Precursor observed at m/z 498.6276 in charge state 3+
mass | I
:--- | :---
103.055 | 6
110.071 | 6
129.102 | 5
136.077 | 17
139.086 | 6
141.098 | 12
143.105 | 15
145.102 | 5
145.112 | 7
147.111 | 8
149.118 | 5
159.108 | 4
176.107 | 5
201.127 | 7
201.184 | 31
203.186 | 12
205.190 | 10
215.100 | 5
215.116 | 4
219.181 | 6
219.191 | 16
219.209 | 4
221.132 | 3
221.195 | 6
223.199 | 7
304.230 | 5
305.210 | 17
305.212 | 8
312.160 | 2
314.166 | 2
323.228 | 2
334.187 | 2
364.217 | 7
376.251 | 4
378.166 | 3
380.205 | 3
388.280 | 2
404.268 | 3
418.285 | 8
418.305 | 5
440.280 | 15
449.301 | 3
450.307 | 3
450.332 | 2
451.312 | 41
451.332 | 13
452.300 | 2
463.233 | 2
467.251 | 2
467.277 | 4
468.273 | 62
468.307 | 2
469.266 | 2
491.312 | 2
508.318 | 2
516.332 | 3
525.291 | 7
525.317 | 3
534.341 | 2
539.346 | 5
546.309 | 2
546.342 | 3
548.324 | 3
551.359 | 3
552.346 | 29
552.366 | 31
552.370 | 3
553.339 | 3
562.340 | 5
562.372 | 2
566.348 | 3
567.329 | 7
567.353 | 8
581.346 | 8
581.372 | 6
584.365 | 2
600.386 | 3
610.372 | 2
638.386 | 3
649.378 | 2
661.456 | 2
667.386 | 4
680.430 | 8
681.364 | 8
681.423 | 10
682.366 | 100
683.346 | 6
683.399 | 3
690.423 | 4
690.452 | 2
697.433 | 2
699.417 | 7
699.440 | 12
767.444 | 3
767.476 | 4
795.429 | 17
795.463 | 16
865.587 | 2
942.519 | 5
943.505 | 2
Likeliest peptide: (itraq8)-YVDIFTK(itraq8)
Estimated probability: 99%
PTMs: an iTRAQ 8-plex tag on the N-terminus and an iTRAQ 8-plex tag on K7; Chemical formula: C57[13C]14H112N14[15N]2O18; Precursor error: -9.4 ppm; Matched intensity: 41%; Bond coverage: 6 of 6; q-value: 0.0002; Protein's organism: Arachis hypogaea; Residues the ladder does not order: none
Interpreted peaks:
451.31 → y1
552.37 → y2
699.44 → y3
468.27 → b1
567.35 → b2
682.37 → b3
795.46 → b4
942.52 → b5
681.42 → y3-18
440.28 → a1
539.35 → a2
136.08 → imm. Y
305.21 → intact tag

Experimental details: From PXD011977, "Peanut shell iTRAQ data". The material is from Arachis hypogaea. The sample: run type: fraction series; material: shell; extract: high-pH reversed-phase peptide fraction; itraq channels: mixed treatment conditions. The proteins underwent trypsin digestion. MS instrument: TripleTOF 5600.